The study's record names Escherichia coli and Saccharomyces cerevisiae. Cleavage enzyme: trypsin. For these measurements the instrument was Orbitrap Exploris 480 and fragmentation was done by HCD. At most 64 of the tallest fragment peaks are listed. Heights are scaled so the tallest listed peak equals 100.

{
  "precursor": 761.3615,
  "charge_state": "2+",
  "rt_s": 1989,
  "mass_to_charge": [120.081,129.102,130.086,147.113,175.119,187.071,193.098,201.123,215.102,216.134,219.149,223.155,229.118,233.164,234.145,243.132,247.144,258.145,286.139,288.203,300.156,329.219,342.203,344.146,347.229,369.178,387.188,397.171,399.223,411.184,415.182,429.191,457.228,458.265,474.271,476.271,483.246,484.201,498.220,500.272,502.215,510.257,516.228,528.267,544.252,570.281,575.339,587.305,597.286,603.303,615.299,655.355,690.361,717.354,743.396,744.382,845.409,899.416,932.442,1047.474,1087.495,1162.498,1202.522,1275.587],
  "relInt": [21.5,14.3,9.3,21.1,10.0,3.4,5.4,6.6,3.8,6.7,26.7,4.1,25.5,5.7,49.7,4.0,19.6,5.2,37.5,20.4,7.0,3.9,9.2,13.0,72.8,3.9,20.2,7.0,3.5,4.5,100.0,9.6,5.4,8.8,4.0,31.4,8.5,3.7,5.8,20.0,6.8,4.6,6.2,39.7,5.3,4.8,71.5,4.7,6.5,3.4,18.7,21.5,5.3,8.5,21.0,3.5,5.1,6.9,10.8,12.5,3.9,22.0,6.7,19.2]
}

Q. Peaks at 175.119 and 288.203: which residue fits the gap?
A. A difference of 113.084 is observed; it matches leucine or isoleucine (L/I), residue mass 113.084.

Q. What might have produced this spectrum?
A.
- VFLDDSQNEADIR, probability 99%

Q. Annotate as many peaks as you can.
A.
imm. F	120.081
y1	175.119
a2	219.149
b2	247.144
y2	288.203
y4	474.271
y5	603.303
y6	717.354
y7	845.409
y8	932.442
y9	1047.474
y10	1162.498
y11	1275.587

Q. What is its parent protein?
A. Uncharacterized protein YibQ (yibQ, P37691, Escherichia coli), residues 176 to 188.

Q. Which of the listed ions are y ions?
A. y1, y2, y4, y5, y6, y7, y8, y9, y10 and y11.